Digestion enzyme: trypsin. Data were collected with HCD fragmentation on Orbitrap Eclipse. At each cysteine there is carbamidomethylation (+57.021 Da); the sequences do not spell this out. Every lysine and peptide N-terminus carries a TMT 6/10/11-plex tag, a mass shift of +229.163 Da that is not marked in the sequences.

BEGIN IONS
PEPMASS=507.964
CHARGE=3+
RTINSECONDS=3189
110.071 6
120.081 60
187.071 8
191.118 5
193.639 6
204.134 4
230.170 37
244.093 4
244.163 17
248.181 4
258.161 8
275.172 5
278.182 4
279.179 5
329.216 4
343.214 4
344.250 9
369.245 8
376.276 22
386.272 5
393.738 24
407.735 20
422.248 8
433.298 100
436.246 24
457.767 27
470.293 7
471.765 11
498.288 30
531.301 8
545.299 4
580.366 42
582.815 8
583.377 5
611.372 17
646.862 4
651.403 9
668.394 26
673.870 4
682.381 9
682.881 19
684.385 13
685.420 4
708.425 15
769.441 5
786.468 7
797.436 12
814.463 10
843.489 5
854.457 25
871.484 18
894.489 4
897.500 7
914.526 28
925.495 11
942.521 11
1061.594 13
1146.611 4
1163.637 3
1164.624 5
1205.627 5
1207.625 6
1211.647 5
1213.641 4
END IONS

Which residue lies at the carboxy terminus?
K, that is, lysine.

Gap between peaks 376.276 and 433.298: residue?
With a residue mass of 57.021, glycine (G) matches the gap of 57.022.

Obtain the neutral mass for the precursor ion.
In daltons, 1520.870, from (m/z − 1.00728) × 3.

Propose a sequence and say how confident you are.
RELGEGAFGK, 99%

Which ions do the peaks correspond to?
433.298 y2, 120.081 imm(F), 580.366 y3, 230.170 tag ion, 498.288 b2-NH3, 914.526 a7, 668.394 b4-NH3, 854.457 b6-NH3, 436.246 b6 2+, 376.276 y1, 407.735 b5 2+, 871.484 b6, 611.372 b3-NH3, 708.425 y5, 797.436 b5-NH3, 942.521 b7, 925.495 b7-NH3, 471.765 b7 2+, 814.463 b5, 651.403 y4, 187.071 internal GE, 258.161 b2 2+, 786.468 a5, 193.639 b1 2+, 386.272 b1, 843.489 a6, 343.214 b4 2+, 894.489 y7, 685.420 b4, 545.299 b8 2+, 244.093 internal GEG, 1146.611 b9

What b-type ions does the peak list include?
b1, b2, b4, b5, b6, b7, b8 and b9.